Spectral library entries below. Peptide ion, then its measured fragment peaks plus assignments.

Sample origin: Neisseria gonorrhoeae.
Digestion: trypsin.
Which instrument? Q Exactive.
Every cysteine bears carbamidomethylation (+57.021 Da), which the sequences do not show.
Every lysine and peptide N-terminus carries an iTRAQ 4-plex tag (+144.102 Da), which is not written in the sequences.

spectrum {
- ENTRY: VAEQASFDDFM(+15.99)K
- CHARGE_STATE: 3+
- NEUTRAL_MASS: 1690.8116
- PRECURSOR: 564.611
110.072 13
118.118 2
120.081 100 (imm. F)
136.076 8
145.109 45 (intact tag)
159.077 3 (AS internal)
162.092 2
163.119 14
175.119 5
187.072 3
189.103 3
197.129 2
207.113 20 (SF-CO internal)
216.182 17 (a1)
217.099 4 (SF-H2O internal)
228.182 9
229.208 56
231.215 76
233.222 77
235.107 13 (SF internal)
240.099 3
244.177 26 (b1)
246.194 5
252.098 4
261.164 5
263.103 9 (FD internal)
273.168 13
287.220 3 (a2)
289.209 3
291.215 89 (y1)
301.200 6
315.215 21 (b2)
317.158 6
343.145 2
347.229 3
350.135 3 (SFD internal)
362.252 6
374.252 51 (y2-CH4SO)
378.129 6 (FDD internal)
388.270 2
390.226 3
390.286 3
401.229 2
402.248 2
404.299 9
416.266 12 (a3)
426.249 3 (b3-H2O)
427.166 3
438.250 27 (y2)
443.272 4
444.258 75 (b3)
459.309 10
461.284 39
464.229 3
483.308 14
485.304 3
514.312 8
515.306 3
521.321 40 (y3-CH4SO)
527.763 3
544.320 14 (a4)
553.289 5
554.305 6 (b4-H2O)
570.313 3
572.316 100 (b4)
581.283 3
582.374 19
585.318 18 (y3)
598.333 4
615.361 3 (a5)
618.343 3
624.385 3
625.364 3
626.332 4 (b5-NH3)
627.407 5
636.347 27 (y4-CH4SO)
643.354 39 (b5)
690.396 3
691.344 4
695.348 2
695.454 11
700.347 13 (y4)
702.392 4 (a6)
712.373 38 (b6-H2O)
730.385 15 (b6)
733.362 7
737.380 3
742.818 5
742.962 2
751.374 38 (y5-CH4SO)
778.500 3
797.366 4 (y5-H2O)
815.370 19 (y5)
880.440 5
898.441 14 (y6-CH4SO)
962.454 4
985.476 7 (y7-CH4SO)
986.513 3
1107.520 3
1693.023 13
}
P(correct): 0.99

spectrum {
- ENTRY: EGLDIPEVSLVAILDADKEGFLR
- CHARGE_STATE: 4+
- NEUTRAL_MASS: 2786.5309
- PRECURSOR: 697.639
110.071 2
120.081 3 (imm. F)
136.076 3
143.118 2 (GL-CO internal)
145.109 4 (intact tag)
157.134 4 (AI-CO internal)
163.120 3
171.113 3 (GL internal)
173.129 5 (SL-CO internal)
175.119 8 (y1)
185.129 3 (AI internal)
185.165 2 (LV-CO internal)
187.108 1 (VS internal)
199.108 6 (PE-CO internal)
199.180 1
201.123 7 (SL internal)
213.160 2 (LV internal)
227.103 16 (PE internal)
229.119 2 (LD internal)
229.208 8
231.215 9
233.222 11
246.159 2 (a1)
274.152 3 (b1)
282.183 2 (VSL-H2O internal)
284.196 4 (LVA internal)
291.215 7
300.192 6 (VSL internal)
315.177 2
326.171 3 (DIP internal)
331.173 2 (b2)
362.252 2
371.229 4 (SLVA internal)
395.192 11
413.203 2 (PEVS internal)
416.264 4 (a3)
444.256 9 (b3)
455.359 2
461.285 2
472.288 2
473.287 3
487.299 2
492.294 9 (y4)
499.270 1
509.321 1
540.804 3
557.281 3
559.285 100 (b4)
585.371 3
621.335 3 (y5)
638.363 1
644.376 5 (a5)
645.356 2 (y10-H2O(2+))
670.363 3
672.369 80 (b5)
679.338 1
684.439 4
702.384 1 (y11-NH3(2+))
737.420 5 (y12-H2O(2+))
745.917 2
749.432 4
769.421 6 (b6)
783.504 2
800.421 1
852.506 3
870.473 4 (a7)
872.463 2
873.451 1
883.426 1
893.535 47 (y6)
896.514 2
897.486 2
898.464 30 (b7)
935.498 3
997.534 2 (b8)
1008.562 7 (y7)
1020.519 3
1050.518 2
1066.556 21 (b9-H2O)
1079.595 43 (y8)
1084.562 7 (b9)
1115.559 7
1133.587 3
1177.604 3 (y9-NH3)
1179.642 3 (b10-H2O)
1194.623 36 (y9)
1197.643 2 (b10)
1276.688 2
1290.691 2 (y10-NH3)
1307.708 56 (y10)
1347.722 5
1420.801 31 (y11)
1446.797 2
1491.816 71 (y12)
1493.838 2
1590.900 44 (y13)
1704.977 7
1791.017 12 (y15)
1890.084 7 (y16)
2018.121 4
}
P(correct): 0.99

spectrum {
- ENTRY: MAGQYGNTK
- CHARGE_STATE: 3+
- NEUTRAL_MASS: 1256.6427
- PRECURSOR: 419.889
110.072 23
118.118 3
119.049 7
127.051 2
129.066 1
136.076 83 (imm. Y)
145.109 37 (intact tag)
149.023 5
156.077 2
158.093 2
163.119 4
175.119 7
179.093 2
197.103 2
197.129 9
203.052 3
207.088 1
208.072 2
216.183 3
225.098 8
225.122 2
227.214 52
228.183 8
233.222 75
245.143 2 (y3-NH3(2+))
246.194 6
247.108 6
248.155 10 (a1)
249.152 4
273.168 3
276.151 14 (b1)
289.211 2
291.215 100 (y1)
296.196 1
301.141 3
301.199 7
303.199 2
306.986 3
307.693 3
317.194 10
319.192 1 (a2)
347.187 12 (b2)
348.234 13
350.240 6
359.239 6
374.253 7 (y2-H2O)
386.250 4
388.230 1
390.856 6
392.262 25 (y2)
400.834 9
402.250 9
404.208 38 (b3)
410.263 1
428.274 52
443.269 5
449.260 3
457.290 8
460.271 1
478.281 3
479.284 7
487.792 3
488.295 4 (y3-H2O)
489.281 11 (y3-NH3)
497.297 3
502.274 2
504.272 20 (a4)
506.307 12 (y3)
515.307 60
525.296 3
530.263 1
531.283 5
532.268 56 (b4)
545.316 4 (y4-H2O)
546.301 18 (y4-NH3)
563.329 18 (y4)
579.419 3
587.346 1
591.368 3
592.370 9
614.374 2
616.341 3
630.339 2
650.310 1
667.329 1
669.391 7
691.439 6
692.440 16
694.385 1
697.471 6
702.374 1
726.388 1 (y5)
737.836 2
752.351 1 (b6)
753.394 7
836.542 28
838.488 22
967.530 3
1111.633 13
1256.751 3
}
P(correct): 0.99